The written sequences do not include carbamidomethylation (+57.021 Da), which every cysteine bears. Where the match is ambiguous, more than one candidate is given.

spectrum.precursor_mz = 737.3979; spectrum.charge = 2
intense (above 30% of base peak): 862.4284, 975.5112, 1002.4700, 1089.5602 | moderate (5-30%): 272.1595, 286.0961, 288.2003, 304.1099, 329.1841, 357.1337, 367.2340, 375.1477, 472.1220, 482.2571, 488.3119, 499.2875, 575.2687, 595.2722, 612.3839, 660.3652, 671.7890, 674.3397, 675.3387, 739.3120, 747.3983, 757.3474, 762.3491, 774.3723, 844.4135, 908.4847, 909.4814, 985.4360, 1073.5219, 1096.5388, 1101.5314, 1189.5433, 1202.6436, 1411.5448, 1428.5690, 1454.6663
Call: AVTLNLN[+0.9840]SGDTVIR
Confidence in the match: very high, 99%
Modified residues: deamidation on N7 | Monoisotopic mass: 1472.7835 Da | Mass error: -1.5 ppm | Matched intensity: 51% | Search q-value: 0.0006 | Source protein: Mucin-2 (Muc5b, E9Q5I3) | Neutral mass: 1472.781 Da
Assignments: 288.2003: y2, 488.3119: y4, 660.3652: y6, 747.3983: y7, 862.4284: y8, 975.5112: y9, 1089.5602: y10, 1202.6436: y11, 272.1595: b3, 499.2875: b5, 844.4135: y8-H2O, 367.2340: b4-H2O, 482.2571: b5-NH3, 329.1841: TLN internal

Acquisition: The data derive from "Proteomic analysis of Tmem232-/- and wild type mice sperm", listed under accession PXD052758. organism=Mus musculus. The proteins were cleaved with trypsin. What were the spectra measured on? timsTOF Pro. Peaks come from MaxQuant's processed lists, in which most multiply charged fragments are given as 1+.